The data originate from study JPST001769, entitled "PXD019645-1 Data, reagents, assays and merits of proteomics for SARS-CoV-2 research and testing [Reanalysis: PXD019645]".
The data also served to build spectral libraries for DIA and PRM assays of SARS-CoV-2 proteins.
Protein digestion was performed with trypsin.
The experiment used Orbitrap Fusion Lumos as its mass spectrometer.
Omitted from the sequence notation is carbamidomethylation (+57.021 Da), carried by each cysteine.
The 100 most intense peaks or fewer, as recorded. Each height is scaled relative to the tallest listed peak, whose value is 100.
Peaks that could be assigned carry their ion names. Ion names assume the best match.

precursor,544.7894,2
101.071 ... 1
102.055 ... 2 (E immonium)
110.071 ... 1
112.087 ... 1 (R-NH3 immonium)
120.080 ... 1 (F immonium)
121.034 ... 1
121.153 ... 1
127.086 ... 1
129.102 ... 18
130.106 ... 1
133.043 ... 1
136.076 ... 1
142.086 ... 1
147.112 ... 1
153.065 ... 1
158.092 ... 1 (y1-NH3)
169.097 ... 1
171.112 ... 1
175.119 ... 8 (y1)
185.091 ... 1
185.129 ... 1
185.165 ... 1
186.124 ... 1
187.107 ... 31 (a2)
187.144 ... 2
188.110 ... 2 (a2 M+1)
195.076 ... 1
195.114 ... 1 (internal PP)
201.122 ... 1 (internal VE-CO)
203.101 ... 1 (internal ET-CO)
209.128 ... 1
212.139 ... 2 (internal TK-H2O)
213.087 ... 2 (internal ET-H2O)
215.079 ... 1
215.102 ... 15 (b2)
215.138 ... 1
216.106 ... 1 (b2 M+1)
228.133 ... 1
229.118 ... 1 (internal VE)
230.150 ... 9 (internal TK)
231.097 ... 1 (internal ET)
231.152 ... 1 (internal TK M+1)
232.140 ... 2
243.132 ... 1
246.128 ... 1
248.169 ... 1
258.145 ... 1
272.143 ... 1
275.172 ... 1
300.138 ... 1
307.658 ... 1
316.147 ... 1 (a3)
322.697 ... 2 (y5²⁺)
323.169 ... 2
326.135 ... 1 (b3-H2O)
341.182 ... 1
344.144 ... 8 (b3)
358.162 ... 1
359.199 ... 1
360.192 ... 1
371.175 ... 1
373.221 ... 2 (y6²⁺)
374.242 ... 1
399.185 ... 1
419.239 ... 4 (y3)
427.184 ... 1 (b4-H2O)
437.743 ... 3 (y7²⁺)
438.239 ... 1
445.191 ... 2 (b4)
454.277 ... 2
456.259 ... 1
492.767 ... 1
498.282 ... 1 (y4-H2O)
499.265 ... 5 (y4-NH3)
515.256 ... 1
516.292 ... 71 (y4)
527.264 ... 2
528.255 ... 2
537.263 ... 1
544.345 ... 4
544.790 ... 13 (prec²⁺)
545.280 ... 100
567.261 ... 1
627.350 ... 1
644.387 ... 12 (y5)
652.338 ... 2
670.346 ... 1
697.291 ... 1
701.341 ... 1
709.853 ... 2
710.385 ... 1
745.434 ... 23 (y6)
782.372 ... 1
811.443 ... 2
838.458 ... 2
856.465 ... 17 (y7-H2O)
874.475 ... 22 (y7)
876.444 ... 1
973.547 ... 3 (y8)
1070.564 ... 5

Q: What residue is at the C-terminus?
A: The residue is arginine (R).

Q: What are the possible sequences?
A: DVETKPPFR, probability 0.99